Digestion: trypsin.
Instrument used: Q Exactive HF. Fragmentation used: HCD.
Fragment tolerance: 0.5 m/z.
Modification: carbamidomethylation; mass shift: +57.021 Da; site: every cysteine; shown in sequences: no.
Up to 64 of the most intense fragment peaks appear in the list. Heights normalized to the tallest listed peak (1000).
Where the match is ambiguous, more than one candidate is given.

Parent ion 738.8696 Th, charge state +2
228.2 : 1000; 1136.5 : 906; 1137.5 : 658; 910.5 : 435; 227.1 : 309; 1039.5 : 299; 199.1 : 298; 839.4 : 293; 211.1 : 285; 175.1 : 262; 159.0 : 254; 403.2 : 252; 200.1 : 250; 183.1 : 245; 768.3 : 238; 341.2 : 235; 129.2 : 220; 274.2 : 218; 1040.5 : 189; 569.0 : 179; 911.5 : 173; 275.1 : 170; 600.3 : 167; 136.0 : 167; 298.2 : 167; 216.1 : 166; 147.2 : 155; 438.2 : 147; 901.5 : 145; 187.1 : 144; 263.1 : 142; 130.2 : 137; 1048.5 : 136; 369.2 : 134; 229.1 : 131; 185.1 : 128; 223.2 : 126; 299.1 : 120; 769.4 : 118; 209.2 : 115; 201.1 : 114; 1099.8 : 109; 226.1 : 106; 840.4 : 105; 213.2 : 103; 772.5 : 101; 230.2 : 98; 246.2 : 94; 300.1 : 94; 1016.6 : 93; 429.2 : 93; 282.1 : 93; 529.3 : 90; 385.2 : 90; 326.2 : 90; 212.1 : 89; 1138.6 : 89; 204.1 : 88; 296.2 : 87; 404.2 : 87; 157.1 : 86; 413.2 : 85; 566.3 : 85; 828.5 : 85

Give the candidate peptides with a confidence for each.
LNLPEAASYDEVR
Confidence: 99%
Other candidates: none

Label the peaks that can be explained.
175.1 is y1, 274.2 is y2, 403.2 is y3, 768.3 is y6, 839.4 is y7, 910.5 is y8, 1039.5 is y9, 1136.5 is y10, 569.0 is y10++, 228.2 is b2, 341.2 is b3, 438.2 is b4, 157.1 is y1-H2O, 211.1 is b2-NH3, 385.2 is y3-H2O or y6++, 136.0 is Y immonium, 404.2 is y3 isotope, 769.4 is y6 isotope, 840.4 is y7 isotope, 911.5 is y8 isotope, 1040.5 is y9 isotope, 1137.5 is y10 isotope

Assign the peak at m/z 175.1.
The ion y1 accounts for m/z 175.1: the last residue (R), charge 1+.

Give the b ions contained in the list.
b2, b3 and b4.